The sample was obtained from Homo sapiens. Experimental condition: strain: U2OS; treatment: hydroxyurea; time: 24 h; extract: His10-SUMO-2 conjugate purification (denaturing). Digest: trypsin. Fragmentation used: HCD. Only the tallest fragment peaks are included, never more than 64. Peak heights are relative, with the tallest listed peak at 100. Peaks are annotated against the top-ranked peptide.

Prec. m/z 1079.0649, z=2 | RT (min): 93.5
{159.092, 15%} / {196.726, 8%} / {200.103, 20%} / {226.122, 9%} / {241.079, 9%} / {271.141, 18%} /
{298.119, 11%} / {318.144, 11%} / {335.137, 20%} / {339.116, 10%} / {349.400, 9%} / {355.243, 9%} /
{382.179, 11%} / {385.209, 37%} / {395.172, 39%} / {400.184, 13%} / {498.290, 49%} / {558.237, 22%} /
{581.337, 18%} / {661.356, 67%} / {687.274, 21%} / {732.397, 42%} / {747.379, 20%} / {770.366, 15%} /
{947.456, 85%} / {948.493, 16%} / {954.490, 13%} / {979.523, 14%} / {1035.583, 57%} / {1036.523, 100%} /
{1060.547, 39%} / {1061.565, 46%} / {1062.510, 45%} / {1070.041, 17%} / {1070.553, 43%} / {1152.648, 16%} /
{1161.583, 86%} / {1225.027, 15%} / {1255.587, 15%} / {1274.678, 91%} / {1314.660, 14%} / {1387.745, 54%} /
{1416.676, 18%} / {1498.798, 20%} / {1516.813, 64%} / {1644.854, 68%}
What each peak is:
y5 747.379
y7 947.456
y8 1060.547
y9 1161.583
y10 1274.678
y11 1387.745
y12 1516.813
y13 1644.854
y16^2 979.523
b2 200.103
b3 271.141
b4 400.184
b7 770.366
y12-H2O 1498.798
b4-H2O 382.179
parent-H2O^2 1070.041
parent-NH3^2 1070.553
imm. W 159.092
Interpretation: AQAELQELLTIAERWEEK
Conf.: high
Modifications: none; Chemical formula: C95H153N25O32; Calculated mass: 2156.1113 Da; Share of listed intensity explained: 48%; Source protein: Lysine-specific demethylase 5C (KDM5C, P41229); Residues: 969-986; Protein's organism: Homo sapiens; Precursor neutral mass: 2156.115 Da